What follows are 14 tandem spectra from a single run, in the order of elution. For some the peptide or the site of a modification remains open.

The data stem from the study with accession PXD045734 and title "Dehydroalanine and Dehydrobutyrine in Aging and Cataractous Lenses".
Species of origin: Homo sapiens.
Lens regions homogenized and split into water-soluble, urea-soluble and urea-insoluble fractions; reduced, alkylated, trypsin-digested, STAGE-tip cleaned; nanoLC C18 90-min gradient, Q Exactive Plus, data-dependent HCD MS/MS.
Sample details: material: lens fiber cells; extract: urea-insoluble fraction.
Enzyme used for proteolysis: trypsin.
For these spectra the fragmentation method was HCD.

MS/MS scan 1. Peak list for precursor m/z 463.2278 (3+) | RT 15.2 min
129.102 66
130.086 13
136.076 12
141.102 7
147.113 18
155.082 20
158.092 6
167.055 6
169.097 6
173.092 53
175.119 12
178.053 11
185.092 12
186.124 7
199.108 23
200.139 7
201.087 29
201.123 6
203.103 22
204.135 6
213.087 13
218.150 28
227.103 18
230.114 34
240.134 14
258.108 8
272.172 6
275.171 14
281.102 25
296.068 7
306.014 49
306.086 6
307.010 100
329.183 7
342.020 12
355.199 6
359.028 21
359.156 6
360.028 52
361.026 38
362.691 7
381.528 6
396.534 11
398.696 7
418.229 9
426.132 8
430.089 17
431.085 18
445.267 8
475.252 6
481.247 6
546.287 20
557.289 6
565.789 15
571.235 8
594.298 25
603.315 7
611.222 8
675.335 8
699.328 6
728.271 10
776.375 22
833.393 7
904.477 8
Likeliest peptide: [+57.0215]-AEPEKTEGAAEAK (confidence 0.55) or AEPE[+57.0215]KTEGAAEAK (confidence 0.10) or AEPEK[+57.0215]TEGAAEAK (confidence 0.05)
Measured neutral mass: 1386.662 Da
Ions assigned for the leading candidate: 147.113 (y1), 218.150 (y2), 418.229 (y4), 546.287 (y6), 675.335 (y7), 776.375 (y8), 904.477 (y9), 565.789 (y11(2+)), 258.108 (b2), 129.102 (y1-18), 130.086 (y1-17), 200.139 (y2-18), 201.123 (y2-17), 329.183 (y3-18), 230.114 (a2), 355.199 (int(PEK)), 359.156 (int(TEGA))

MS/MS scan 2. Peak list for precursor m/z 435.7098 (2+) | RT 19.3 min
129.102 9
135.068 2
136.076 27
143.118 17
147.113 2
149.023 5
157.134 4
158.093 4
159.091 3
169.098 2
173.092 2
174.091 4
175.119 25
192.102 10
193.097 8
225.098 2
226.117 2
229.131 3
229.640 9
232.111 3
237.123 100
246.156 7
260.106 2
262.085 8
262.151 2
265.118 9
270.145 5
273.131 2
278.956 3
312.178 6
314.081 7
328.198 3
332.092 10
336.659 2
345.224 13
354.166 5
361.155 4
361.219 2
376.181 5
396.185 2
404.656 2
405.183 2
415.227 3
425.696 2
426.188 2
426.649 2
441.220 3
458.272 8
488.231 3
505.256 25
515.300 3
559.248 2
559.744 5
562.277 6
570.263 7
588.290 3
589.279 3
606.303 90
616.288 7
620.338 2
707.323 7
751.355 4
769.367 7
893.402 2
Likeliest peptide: TYTC[+57.0215]VAR (confidence 0.99)
Mods: carbamidomethylation on C4
Bond coverage: 6 of 6
Protein's organism: Homo sapiens
Measured neutral mass: 869.405 Da
Ions assigned: 175.119 (y1), 246.156 (y2), 345.224 (y3), 505.256 (y4), 606.303 (y5), 769.367 (y6), 265.118 (b2), 158.093 (y1-17), 229.131 (y2-17), 328.198 (y3-17), 488.231 (y4-17), 588.290 (y5-18), 589.279 (y5-17), 751.355 (y6-18), 376.181 (y6-18(2+)), 237.123 (a2), 232.111 (int(C[+57.0215]V-28)), 260.106 (int(C[+57.0215]V)), 262.085 (int(TC[+57.0215])), 361.155 (int(TC[+57.0215]V)), 136.076 (immonium Y)

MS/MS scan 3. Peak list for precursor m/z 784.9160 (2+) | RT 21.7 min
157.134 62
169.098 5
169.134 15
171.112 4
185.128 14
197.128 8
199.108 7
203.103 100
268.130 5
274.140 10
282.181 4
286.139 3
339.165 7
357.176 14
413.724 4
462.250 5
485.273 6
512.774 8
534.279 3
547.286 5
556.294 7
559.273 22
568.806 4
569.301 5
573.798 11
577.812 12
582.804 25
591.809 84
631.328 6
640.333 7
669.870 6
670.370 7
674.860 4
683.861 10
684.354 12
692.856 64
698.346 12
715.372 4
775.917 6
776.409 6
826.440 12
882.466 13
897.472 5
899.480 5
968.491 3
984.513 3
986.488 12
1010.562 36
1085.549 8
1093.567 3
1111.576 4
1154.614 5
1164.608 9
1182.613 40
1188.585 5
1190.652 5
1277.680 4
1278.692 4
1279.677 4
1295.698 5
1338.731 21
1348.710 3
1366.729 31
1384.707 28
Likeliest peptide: AIPVSREEKPTSAPS (confidence 0.99)
Mods: none
Bond coverage: 7 of 14
Protein's organism: Homo sapiens
Measured neutral mass: 1567.817 Da
Ions assigned: 203.103 (y2), 274.140 (y3), 559.273 (y6), 1188.585 (y11), 1384.707 (y13), 692.856 (y13(2+)), 185.128 (b2), 282.181 (b3), 882.466 (b8), 1010.562 (b9), 1295.698 (b12), 1366.729 (b13), 1190.652 (b11-18), 1277.680 (b12-18), 1348.710 (b13-18), 674.860 (b13-18(2+)), 157.134 (a2), 1338.731 (a13), 775.917 (precursor-18(2+)), 776.409 (precursor-17(2+)), 169.098 (int(AP)), 169.134 (int(PV-28)), 171.112 (int(PT-28)), 197.128 (int(PV)), 199.108 (int(PT)), 268.130 (int(PTS-18)), 286.139 (int(PTS)), 357.176 (int(PTSA)), 569.301 (int(PVSRE)), 698.346 (int(PVSREE)), 1278.692 (b12-18 13C)

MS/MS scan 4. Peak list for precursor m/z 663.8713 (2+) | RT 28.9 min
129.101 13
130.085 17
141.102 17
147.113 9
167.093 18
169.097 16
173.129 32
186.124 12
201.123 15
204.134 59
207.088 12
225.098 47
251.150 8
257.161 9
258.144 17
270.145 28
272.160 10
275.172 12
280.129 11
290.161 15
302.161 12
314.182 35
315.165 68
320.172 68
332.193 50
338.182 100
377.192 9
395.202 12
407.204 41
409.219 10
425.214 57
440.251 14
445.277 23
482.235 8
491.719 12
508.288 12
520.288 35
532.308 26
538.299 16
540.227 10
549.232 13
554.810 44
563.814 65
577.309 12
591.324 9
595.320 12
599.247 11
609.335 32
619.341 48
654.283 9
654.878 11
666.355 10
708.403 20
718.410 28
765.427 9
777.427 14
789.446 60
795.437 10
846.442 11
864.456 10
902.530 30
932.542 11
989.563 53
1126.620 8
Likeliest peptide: none found
Measured neutral mass: 1325.728 Da

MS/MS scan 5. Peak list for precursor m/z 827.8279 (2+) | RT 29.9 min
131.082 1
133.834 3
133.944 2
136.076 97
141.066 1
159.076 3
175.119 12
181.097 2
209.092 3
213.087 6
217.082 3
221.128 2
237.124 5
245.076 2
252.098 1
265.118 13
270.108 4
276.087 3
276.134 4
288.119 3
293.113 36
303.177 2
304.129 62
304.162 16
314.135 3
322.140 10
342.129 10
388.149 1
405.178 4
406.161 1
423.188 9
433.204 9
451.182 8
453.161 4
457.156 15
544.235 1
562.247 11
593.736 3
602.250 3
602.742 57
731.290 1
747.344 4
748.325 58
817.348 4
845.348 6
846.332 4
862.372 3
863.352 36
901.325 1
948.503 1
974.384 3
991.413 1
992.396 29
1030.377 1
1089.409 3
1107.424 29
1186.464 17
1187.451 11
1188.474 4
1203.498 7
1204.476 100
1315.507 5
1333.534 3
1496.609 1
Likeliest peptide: GTYEPDEDWEEQ[+0.9840]R (confidence 0.98)
Mods: deamidation on Q12
Bond coverage: 11 of 12
Protein's organism: Homo sapiens
Measured neutral mass: 1653.641 Da
Ions assigned: 175.119 (y1), 304.162 (y2), 433.204 (y3), 562.247 (y4), 748.325 (y5), 863.352 (y6), 992.396 (y7), 1107.424 (y8), 1204.476 (y9), 602.742 (y9(2+)), 159.076 (b2), 322.140 (b3), 451.182 (b4), 544.235 (y4-18), 845.348 (y6-18), 846.332 (y6-17), 974.384 (y7-18), 1089.409 (y8-18), 1186.464 (y9-18), 1187.451 (y9-17), 593.736 (y9-18(2+)), 1315.507 (y10-18), 141.066 (b2-18), 304.129 (b3-18), 131.082 (a2), 423.188 (a4), 213.087 (int(PD)), 217.082 (int(DE-28)), 237.124 (int(TY-28)), 245.076 (int(DE)), 265.118 (int(TY)), 293.113 (int(YE)), 342.129 (int(EPD)), 457.156 (int(PDED)), 136.076 (immonium Y)

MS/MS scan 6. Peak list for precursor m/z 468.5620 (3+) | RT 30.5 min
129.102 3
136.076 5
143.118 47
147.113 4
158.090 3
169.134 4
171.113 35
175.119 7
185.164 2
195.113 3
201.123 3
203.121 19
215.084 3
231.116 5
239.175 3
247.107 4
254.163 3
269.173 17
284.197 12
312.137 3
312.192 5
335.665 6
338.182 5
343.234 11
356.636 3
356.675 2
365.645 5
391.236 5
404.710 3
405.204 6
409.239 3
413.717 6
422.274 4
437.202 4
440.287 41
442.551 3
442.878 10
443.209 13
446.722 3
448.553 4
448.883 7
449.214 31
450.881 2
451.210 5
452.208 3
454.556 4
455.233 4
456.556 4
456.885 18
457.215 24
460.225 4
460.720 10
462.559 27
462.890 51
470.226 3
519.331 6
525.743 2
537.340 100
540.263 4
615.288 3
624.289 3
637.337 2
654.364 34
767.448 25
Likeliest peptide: not identified
Measured neutral mass: 1402.664 Da

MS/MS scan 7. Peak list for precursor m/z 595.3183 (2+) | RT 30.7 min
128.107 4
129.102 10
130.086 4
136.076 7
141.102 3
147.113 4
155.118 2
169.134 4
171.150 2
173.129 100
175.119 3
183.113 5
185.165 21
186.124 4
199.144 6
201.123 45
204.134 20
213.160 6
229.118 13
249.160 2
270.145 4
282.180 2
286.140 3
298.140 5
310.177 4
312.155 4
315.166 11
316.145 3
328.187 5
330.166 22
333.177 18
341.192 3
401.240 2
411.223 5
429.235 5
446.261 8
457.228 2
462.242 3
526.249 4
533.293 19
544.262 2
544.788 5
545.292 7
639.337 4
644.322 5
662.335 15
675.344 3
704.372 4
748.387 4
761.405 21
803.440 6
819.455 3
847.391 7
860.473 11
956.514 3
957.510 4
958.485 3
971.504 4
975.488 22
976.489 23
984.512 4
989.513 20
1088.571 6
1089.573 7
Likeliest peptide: TVEVVESIE[+57.0215]K (confidence 0.70)
Measured neutral mass: 1188.622 Da
Ions assigned: 147.113 (y1), 333.177 (y2), 446.261 (y3), 533.293 (y4), 662.335 (y5), 761.405 (y6), 860.473 (y7), 989.513 (y8), 201.123 (b2), 330.166 (b3), 429.235 (b4), 129.102 (y1-18), 130.086 (y1-17), 315.166 (y2-18), 644.322 (y5-18), 971.504 (y8-18), 183.113 (b2-18), 312.155 (b3-18), 411.223 (b4-18), 639.337 (b6-18), 173.129 (a2), 401.240 (a4), 171.150 (int(VV-28)), 199.144 (int(VV)), 229.118 (int(VE)), 310.177 (int(VEV-18)), 328.187 (int(VEV)), 457.228 (int(EVVE))

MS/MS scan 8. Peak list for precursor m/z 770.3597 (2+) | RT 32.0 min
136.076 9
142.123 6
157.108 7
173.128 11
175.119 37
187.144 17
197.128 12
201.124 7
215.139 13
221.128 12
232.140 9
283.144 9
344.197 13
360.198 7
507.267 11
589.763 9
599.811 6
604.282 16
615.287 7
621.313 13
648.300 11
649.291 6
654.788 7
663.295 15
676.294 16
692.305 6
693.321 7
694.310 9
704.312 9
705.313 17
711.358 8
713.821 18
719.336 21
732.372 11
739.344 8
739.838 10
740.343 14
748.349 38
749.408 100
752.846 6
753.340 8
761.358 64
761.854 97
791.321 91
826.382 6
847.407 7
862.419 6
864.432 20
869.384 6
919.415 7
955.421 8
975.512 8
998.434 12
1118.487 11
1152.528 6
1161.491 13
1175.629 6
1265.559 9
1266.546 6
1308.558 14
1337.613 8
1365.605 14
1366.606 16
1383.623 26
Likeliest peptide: ITFYEDKNFQGR, carrying a sodium ion in place of a proton (+21.982 Da) at an undetermined site (confidence 0.90)
Protein's organism: Homo sapiens
Measured neutral mass: 1538.705 Da
Ions assigned: 175.119 (y1), 232.140 (y2), 360.198 (y3), 507.267 (y4), 621.313 (y5), 749.408 (y6), 864.432 (y7), 589.763 (y9(2+)), 663.295 (y10(2+)), 713.821 (y11(2+)), 215.139 (b2), 676.294 (b5), 791.321 (b6), 919.415 (b7), 1365.605 (b11), 157.108 (y1-18), 604.282 (y5-17), 732.372 (y6-17), 847.407 (y7-17), 998.434 (y8-17), 1161.491 (y9-17), 1308.558 (y10-17), 705.313 (y11-17(2+)), 197.128 (b2-18), 344.197 (b3-18), 187.144 (a2), 648.300 (a5), 1337.613 (a11), 761.358 (precursor-18(2+)), 761.854 (precursor-17(2+)), 136.076 (immonium Y), 1366.606 (b11 13C)

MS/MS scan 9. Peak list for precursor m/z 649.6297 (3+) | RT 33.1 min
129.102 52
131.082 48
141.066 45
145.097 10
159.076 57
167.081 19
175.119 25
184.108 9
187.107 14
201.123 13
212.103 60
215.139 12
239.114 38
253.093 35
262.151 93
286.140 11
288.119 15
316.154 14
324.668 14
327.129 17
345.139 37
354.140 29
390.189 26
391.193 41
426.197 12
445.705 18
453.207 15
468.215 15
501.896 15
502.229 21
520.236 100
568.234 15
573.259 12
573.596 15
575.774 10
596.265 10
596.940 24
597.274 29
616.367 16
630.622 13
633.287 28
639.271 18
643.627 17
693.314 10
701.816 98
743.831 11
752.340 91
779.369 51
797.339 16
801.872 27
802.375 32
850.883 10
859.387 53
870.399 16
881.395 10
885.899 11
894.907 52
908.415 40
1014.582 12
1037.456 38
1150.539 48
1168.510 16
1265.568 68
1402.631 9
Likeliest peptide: GTADVTHDLQ[+0.9840]EMKEESR (confidence 0.99)
Mods: deamidation on Q10
Bond coverage: 16 of 16
Protein's organism: Homo sapiens
Measured neutral mass: 1945.867 Da
Ions assigned: 175.119 (y1), 262.151 (y2), 391.193 (y3), 520.236 (y4), 324.668 (y5(2+)), 779.369 (y6), 390.189 (y6(2+)), 908.415 (y7), 1037.456 (y8), 1150.539 (y9), 575.774 (y9(2+)), 1265.568 (y10), 633.287 (y10(2+)), 1402.631 (y11), 701.816 (y11(2+)), 752.340 (y12(2+)), 801.872 (y13(2+)), 859.387 (y14(2+)), 573.259 (y14(3+)), 894.907 (y15(2+)), 596.940 (y15(3+)), 630.622 (y16(3+)), 159.076 (b2), 345.139 (b4), 797.339 (b8), 1168.510 (b11), 502.229 (y4-18), 316.154 (y5-17(2+)), 445.705 (y7-18(2+)), 743.831 (y12-17(2+)), 885.899 (y15-18(2+)), 141.066 (b2-18), 212.103 (b3-18), 327.129 (b4-18), 426.197 (b5-18), 131.082 (a2), 643.627 (precursor-18(3+)), 201.123 (int(VT)), 239.114 (int(TH)), 253.093 (int(HD)), 286.140 (int(ADV)), 288.119 (int(TAD)), 354.140 (int(THD)), 453.207 (int(DVTH)), 573.596 (y14(3+) 13C), 597.274 (y15(3+) 13C), 802.375 (y13(2+) 13C)

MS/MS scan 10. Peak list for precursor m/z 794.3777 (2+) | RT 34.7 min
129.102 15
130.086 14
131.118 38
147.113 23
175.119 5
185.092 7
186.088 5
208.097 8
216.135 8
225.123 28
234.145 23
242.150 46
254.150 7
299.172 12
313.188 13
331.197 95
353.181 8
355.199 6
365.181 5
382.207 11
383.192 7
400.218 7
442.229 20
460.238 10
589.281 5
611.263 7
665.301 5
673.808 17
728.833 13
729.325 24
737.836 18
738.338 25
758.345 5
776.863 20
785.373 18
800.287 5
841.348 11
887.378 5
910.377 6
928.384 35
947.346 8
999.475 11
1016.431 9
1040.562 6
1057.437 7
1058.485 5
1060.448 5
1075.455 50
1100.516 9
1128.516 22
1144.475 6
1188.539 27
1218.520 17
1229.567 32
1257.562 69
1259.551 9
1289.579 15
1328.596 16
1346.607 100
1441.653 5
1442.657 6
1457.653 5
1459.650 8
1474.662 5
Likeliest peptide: LQGTLFSTEEEPSK and a sodium ion in place of a proton (+21.982 Da), position not fixed by the fragments (confidence 0.90)
Protein's organism: Homo sapiens
Measured neutral mass: 1586.741 Da
Ions assigned: 147.113 (y1), 234.145 (y2), 331.197 (y3), 460.238 (y4), 589.281 (y5), 841.348 (y7), 928.384 (y8), 1075.455 (y9), 1188.539 (y10), 1289.579 (y11), 1346.607 (y12), 673.808 (y12(2+)), 1474.662 (y13), 737.836 (y13(2+)), 242.150 (b2), 299.172 (b3), 400.218 (b4), 999.475 (b9), 1128.516 (b10), 1257.562 (b11), 1441.653 (b13), 129.102 (y1-18), 130.086 (y1-17), 216.135 (y2-18), 313.188 (y3-18), 442.229 (y4-18), 910.377 (y8-18), 1057.437 (y9-18), 1328.596 (y12-18), 665.301 (y12-17(2+)), 728.833 (y13-18(2+)), 729.325 (y13-17(2+)), 225.123 (b2-17), 382.207 (b4-18), 383.192 (b4-17), 1100.516 (a10), 1229.567 (a11), 785.373 (precursor-18(2+)), 185.092 (int(PS)), 186.088 (int(QG)), 738.338 (y13(2+) 13C), 1442.657 (b13 13C)

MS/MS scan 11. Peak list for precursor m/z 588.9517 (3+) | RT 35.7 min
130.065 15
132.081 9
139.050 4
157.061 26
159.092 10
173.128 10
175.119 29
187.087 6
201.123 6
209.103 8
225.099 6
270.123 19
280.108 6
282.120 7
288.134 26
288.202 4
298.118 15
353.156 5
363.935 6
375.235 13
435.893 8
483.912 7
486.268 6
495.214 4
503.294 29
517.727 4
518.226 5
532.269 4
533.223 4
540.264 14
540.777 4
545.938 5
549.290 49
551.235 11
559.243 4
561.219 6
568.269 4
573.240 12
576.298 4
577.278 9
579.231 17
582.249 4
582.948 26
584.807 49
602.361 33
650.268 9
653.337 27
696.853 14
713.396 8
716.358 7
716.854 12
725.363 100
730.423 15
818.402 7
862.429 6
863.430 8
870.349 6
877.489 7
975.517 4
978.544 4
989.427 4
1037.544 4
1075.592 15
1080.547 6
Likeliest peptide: not identified
Measured neutral mass: 1763.833 Da

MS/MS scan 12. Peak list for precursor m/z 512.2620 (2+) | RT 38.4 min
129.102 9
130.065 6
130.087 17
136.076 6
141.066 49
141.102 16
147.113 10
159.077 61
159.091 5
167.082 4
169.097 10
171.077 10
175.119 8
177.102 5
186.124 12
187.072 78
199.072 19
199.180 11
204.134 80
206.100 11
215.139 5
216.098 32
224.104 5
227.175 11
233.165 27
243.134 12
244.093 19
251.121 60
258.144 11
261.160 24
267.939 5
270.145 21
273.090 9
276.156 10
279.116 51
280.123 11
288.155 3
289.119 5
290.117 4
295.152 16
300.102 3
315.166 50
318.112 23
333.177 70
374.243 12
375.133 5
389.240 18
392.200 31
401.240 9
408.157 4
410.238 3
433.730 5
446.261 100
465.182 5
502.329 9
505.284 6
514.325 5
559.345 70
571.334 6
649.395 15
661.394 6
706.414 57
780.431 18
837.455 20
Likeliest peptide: GEMFILE[+57.0215]K (confidence 0.70)
Measured neutral mass: 1022.509 Da
Ions assigned: 147.113 (y1), 333.177 (y2), 446.261 (y3), 559.345 (y4), 706.414 (y5), 837.455 (y6), 187.072 (b2), 318.112 (b3), 465.182 (b4), 129.102 (y1-18), 130.087 (y1-17), 315.166 (y2-18), 300.102 (b3-18), 159.077 (a2), 290.117 (a3), 199.180 (int(IL-28)), 227.175 (int(IL)), 233.165 (int(FI-28)), 251.121 (int(MF-28)), 261.160 (int(FI)), 279.116 (int(MF)), 374.243 (int(FIL)), 392.200 (int(MFI)), 408.157 (int(EMF)), 505.284 (int(MFIL))

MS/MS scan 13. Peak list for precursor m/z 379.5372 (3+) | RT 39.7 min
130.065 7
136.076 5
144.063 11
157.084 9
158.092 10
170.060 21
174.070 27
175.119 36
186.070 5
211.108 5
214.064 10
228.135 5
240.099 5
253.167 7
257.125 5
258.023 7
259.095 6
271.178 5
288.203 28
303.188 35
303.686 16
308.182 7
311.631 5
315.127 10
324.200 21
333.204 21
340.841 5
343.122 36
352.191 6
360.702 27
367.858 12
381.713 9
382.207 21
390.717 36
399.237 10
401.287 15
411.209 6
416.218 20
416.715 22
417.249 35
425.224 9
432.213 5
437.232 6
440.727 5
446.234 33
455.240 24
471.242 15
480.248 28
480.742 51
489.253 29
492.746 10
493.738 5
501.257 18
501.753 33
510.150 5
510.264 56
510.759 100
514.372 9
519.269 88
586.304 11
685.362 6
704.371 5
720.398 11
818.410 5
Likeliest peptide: VQEDIILLR with a calcium ion in place of two protons (+37.947 Da) (unlocalised) (confidence 0.90)
Protein's organism: Homo sapiens
Measured neutral mass: 1135.590 Da
Ions assigned: 175.119 (y1), 288.203 (y2), 401.287 (y3), 514.372 (y4), 390.717 (y6(2+)), 455.240 (y7(2+)), 519.269 (y8(2+)), 228.135 (b2), 510.150 (b4), 158.092 (y1-17), 271.178 (y2-17), 381.713 (y6-18(2+)), 382.207 (y6-17(2+)), 446.234 (y7-18(2+)), 510.264 (y8-18(2+)), 510.759 (y8-17(2+)), 211.108 (b2-17)

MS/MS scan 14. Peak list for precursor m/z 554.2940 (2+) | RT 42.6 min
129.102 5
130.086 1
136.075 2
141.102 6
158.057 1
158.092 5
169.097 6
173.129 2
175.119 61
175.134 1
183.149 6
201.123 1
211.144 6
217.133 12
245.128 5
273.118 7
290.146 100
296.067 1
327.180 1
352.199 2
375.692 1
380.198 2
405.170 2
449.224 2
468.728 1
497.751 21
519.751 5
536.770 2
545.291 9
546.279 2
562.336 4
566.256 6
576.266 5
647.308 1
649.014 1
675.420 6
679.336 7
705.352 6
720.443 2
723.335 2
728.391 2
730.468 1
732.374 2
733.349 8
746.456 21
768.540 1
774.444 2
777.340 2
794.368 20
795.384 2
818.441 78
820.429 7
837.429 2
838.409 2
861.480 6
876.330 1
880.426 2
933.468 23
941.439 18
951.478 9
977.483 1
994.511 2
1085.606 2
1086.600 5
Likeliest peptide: no reliable match
Measured neutral mass: 1106.573 Da